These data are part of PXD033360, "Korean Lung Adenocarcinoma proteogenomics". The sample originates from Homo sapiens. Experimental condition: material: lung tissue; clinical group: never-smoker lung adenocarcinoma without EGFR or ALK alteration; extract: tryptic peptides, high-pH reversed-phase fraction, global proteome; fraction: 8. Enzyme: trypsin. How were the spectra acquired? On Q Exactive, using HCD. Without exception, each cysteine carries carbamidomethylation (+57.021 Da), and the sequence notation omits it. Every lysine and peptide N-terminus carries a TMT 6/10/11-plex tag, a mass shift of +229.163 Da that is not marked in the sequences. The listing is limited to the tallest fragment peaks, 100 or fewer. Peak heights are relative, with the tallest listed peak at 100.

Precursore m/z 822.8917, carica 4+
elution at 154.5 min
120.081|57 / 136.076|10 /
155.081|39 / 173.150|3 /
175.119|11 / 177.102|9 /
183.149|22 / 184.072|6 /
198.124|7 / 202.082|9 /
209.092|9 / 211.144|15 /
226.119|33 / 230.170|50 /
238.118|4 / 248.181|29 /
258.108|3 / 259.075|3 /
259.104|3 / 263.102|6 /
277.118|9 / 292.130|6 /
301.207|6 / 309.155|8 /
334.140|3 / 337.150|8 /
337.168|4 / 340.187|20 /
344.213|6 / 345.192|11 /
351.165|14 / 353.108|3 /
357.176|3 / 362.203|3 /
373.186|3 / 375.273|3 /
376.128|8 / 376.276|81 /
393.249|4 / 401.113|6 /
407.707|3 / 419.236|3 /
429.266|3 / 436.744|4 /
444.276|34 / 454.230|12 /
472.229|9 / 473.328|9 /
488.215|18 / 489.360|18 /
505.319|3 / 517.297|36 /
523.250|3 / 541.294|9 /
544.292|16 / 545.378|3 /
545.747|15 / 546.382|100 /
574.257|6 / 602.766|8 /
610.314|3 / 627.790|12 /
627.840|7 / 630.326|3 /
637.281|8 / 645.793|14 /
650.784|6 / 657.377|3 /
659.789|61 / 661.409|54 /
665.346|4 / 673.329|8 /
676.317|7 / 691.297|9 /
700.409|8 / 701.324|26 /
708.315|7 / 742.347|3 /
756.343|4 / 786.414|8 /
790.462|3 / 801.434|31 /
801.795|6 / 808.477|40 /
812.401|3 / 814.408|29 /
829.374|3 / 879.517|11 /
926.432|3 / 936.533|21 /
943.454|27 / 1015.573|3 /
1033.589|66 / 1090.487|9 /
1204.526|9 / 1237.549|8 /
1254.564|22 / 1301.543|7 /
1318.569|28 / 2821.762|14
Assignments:
- y1, 376.28
- y2, 489.36
- y3, 546.38
- y4, 661.41
- y5, 808.48
- y6, 879.52
- y7, 936.53
- y8, 1033.59
- y8²⁺, 517.30
- b1, 344.21
- y5-H2O, 790.46
- y8-H2O, 1015.57
- b3-CH4SO, 541.29
- b4-CH4SO, 701.32
- b5-CH4SO, 814.41
- b6-CH4SO, 943.45
- b7-CH4SO, 1090.49
- b9-CH4SO, 1204.53
- b10-CH4SO, 1318.57
- int PGA, 226.12
- int NSG, 259.10
- int SGF, 292.13
- int GFE, 334.14
- int PLE, 340.19
- int LEN, 357.18
- int PGAF, 373.19
- int M[Oxidation]GGN, 376.13
- int NPLE, 454.23
- int PGAFD, 488.22
- immonium F, 120.08
- cleaved tag, 230.17
Ranked matches:
* NM[Oxidation]NCIEM[Oxidation]GGNPLENSGFEPGAFDGLK - fairly confident, 90%
PTMs: oxidation on M2 and oxidation on M7
Calculated mass: 3287.5303 Da
Mass error: +2.3 ppm
Share of listed intensity explained: 55%
Cleavages seen: 9 of 25
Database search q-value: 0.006
Protein match: Biglycan (BGN, P21810)
Residues: 184-209
Protein's organism: Homo sapiens
Observed mass: 3287.538 Da
Order not fixed by the main ion series: M2-E18